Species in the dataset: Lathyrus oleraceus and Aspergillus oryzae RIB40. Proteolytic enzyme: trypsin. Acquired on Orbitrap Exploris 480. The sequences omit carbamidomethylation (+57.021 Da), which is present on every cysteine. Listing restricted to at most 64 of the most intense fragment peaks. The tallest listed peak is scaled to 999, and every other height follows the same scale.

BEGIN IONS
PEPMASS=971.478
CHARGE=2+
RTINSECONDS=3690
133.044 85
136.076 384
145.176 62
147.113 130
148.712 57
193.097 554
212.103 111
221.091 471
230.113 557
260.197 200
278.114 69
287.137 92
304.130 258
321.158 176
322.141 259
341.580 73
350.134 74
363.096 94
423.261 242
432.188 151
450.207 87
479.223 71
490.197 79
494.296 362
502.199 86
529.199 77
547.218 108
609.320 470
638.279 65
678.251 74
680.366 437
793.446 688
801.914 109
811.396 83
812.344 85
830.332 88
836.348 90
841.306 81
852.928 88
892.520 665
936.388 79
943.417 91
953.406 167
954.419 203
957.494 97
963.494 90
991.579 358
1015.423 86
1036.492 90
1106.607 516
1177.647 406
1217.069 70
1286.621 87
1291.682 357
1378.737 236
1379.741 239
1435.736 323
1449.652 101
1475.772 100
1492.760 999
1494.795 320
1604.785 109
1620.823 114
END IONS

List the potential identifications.
GYTQGGSNADVVLADAYLK (99%)

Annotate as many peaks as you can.
136.076 imm(Y); 147.113 y1; 193.097 a2; 212.103 internal-TQ-H2O; 221.091 b2; 230.113 internal-TQ; 260.197 y2; 287.137 internal-TQG; 304.130 b3-H2O; 322.141 b3; 350.134 internal-DAY; 423.261 y3; 432.188 b4-H2O; 450.207 b4; 490.197 b5-NH3; 494.296 y4; 547.218 b6-NH3; 609.320 y5; 680.366 y6; 793.446 y7; 801.914 y16-H2O^2; 836.348 b9; 852.928 y17-NH3^2; 892.520 y8; 991.579 y9; 1106.607 y10; 1177.647 y11; 1291.682 y12; 1378.737 y13; 1379.741 y13 isotope; 1435.736 y14; 1492.760 y15; 1620.823 y16

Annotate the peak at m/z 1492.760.
Ion: y15. m/z: 1492.760. Corresponds to the last 15 residues (GGSNADVVLADAYLK), charge 1+.

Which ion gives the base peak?
The ion at m/z 1492.760 is y15, corresponding to the last 15 residues (GGSNADVVLADAYLK), charge 1+.